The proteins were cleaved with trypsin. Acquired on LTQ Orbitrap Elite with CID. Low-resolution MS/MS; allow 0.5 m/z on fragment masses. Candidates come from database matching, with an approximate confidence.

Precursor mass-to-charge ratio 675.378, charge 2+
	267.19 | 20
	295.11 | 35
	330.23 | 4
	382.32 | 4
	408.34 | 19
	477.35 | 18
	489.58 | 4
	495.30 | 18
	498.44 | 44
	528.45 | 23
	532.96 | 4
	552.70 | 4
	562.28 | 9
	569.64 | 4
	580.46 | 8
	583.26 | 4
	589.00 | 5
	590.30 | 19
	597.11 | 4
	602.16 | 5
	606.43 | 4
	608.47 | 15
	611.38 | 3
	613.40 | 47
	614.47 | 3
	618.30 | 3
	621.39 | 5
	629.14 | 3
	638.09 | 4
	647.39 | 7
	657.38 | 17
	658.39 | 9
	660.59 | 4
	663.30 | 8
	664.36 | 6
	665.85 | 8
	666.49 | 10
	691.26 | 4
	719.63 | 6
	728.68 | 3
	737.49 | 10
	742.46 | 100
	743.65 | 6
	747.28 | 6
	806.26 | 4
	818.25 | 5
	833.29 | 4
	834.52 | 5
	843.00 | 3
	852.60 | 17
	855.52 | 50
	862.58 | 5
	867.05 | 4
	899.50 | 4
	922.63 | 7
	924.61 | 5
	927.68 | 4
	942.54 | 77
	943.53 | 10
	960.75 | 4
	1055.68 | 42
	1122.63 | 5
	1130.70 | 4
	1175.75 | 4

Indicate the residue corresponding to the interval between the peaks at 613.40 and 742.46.
It works out to 129.06, which fits glutamate (E) (residue mass 129.04).

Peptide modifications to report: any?
No reportable modification.

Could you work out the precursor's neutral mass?
Multiplying (m/z − 1.00728) by 2 gives a neutral mass of 1348.741 Da.

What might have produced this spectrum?
* FFLSLEDPLLR, secure, 99%

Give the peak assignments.
y6 = 742.46 | y8 = 942.54 | y7 = 855.52 | y5 = 613.40 | y4 = 498.44 | y9 = 1055.68 | b2 = 295.11 | y9²⁺ = 528.45 | a2 = 267.19 | b5-H2O = 590.30 | b3 = 408.34 | b4-H2O = 477.35 | b4 = 495.30 | b7 = 852.60 | b5 = 608.47 | precursor-H2O²⁺ = 666.49 | y8+i = 943.53 | b6 = 737.49 | a5 = 580.46 | y6+i = 743.65 | y8-H2O = 924.61 | b7-H2O = 834.52 | b10 = 1175.75 | y5+i = 614.47